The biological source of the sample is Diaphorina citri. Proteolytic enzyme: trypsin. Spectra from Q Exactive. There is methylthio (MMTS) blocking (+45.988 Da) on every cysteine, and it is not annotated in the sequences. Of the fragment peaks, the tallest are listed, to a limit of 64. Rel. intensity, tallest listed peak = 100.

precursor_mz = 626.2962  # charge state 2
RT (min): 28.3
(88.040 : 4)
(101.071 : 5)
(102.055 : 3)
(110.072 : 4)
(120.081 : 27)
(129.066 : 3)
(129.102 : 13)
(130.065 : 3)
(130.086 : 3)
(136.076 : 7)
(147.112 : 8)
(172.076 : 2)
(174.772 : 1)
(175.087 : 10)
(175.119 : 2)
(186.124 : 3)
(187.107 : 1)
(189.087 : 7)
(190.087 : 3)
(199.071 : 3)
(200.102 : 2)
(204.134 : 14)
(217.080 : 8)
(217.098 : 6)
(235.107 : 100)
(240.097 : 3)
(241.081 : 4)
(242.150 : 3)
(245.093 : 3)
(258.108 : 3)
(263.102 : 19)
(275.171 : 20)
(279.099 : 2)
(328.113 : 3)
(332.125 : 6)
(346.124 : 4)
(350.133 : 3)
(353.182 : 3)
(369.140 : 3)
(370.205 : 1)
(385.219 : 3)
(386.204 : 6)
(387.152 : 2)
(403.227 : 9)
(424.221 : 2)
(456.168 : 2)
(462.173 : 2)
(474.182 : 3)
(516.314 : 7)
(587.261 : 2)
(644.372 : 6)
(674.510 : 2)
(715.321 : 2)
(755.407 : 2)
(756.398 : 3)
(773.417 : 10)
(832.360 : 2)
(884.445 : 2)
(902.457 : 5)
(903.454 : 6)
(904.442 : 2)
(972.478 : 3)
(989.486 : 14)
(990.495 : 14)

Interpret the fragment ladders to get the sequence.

Given a precursor m/z of 626.2962 and a charge of 2+, the neutral mass equals 1250.578 Da.

The y series is read from the C-terminus and starts from water plus a proton (19.018):
y1 147.112: +128.094 = K
y2 204.134: +57.022 = G
y3 275.171: +71.037 = A
y4 403.227: +128.056 = Q
y5 516.314: +113.087 = L/I
y6 644.372: +128.058 = Q
y7 773.417: +129.045 = E
y8 902.457: +129.040 = E
y9 989.486: +87.029 = S
From the end of the y ladder to the whole peptide (MH+): 262.10 = a gap that could be C(+45.99) + L/I, or D + F, or M + M

Stepping through the b ions from the N-terminus, beginning from a proton (1.007):
b2 263.102: +262.095 = a gap that could be C(+45.99) + L/I, or D + F, or M + M
b3 350.133: +87.031 = S

Together the steps give (262.095 Da)SEEQLQAGK, with each open stretch written as its mass. Any L could be I.

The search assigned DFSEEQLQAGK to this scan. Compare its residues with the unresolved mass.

The gap of 262.095 is DF, calculated 262.095.
Calculated mass 1250.578 Da; observed 1250.578 Da.

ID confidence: very high, 99%
Interpreted peaks: {"y1": 147.112, "y2": 204.134, "y3": 275.171, "y4": 403.227, "y5": 516.314, "y6": 644.372, "y7": 773.417, "y8": 902.457, "y9": 989.486, "b2": 263.102, "b3": 350.133, "y1-H2O": 129.102, "y1-NH3": 130.086, "y2-H2O": 186.124, "y2-NH3": 187.107, "y4-H2O": 385.219, "y4-NH3": 386.204, "y7-H2O": 755.407, "y8-H2O": 884.445, "b2-H2O": 245.093, "b3-H2O": 332.125, "a1": 88.040, "a2": 235.107, "AG internal": 129.066, "SE-CO internal": 189.087, "SE-H2O internal": 199.071, "QA internal": 200.102, "SE internal": 217.080, "EQ-H2O internal": 240.097, "QL internal": 242.150, "EQ internal": 258.108, "SEE-H2O internal": 328.113, "SEE internal": 346.124, "EEQ-H2O internal": 369.140, "QLQ internal": 370.205, "EEQ internal": 387.152, "SEEQ internal": 474.182, "imm. Q": 101.071, "imm. E": 102.055, "imm. F": 120.081, "y8 isotope": 903.454, "y9 isotope": 990.495}